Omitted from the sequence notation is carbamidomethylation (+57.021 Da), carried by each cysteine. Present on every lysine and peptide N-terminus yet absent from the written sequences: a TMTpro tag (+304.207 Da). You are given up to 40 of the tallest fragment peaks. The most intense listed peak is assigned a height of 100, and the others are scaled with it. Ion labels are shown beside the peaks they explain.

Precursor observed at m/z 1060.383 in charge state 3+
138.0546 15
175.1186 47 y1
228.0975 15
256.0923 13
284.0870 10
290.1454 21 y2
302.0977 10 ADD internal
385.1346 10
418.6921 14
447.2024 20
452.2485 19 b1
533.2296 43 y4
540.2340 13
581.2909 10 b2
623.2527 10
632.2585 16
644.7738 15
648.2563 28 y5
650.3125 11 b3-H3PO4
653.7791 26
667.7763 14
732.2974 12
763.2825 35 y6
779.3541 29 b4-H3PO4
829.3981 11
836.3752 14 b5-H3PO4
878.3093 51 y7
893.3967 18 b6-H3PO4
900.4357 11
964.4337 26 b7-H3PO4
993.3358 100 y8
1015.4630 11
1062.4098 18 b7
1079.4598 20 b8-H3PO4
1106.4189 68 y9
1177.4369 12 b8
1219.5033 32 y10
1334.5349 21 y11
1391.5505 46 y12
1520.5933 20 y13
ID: M[+15.9949]ES[+79.9663]EGGADDS[+79.9663]AEEGDLLDDDDNEDR (99%)
Calculated monoisotopic mass: 3178.1291 Da; Matched intensity: 75%; Bonds covered: 16 of 24; Source protein: Heterogeneous nuclear ribonucleoproteins C1/C2 (HNRNPC, P07910); Protein's organism: Homo sapiens

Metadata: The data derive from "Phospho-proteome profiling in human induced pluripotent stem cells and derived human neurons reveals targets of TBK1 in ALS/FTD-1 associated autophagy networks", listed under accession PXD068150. Sample: Homo sapiens. The study identifies TBK1 phosphorylation targets linked to ALS/FTD by comparing isogenic induced pluripotent stem cell lines with different TBK1 genotypes, both as proliferating stem cells and as induced excitatory neurons. Samples were multiplexed with TMTpro 18-plex labels and analysed by phosphoproteomics normalised to protein abundance. Recorded for this sample: method: TMTpro 18-plex, Orbitrap HCD MS2. Peptides were produced with trypsin as the protease. Acquired with HCD fragmentation.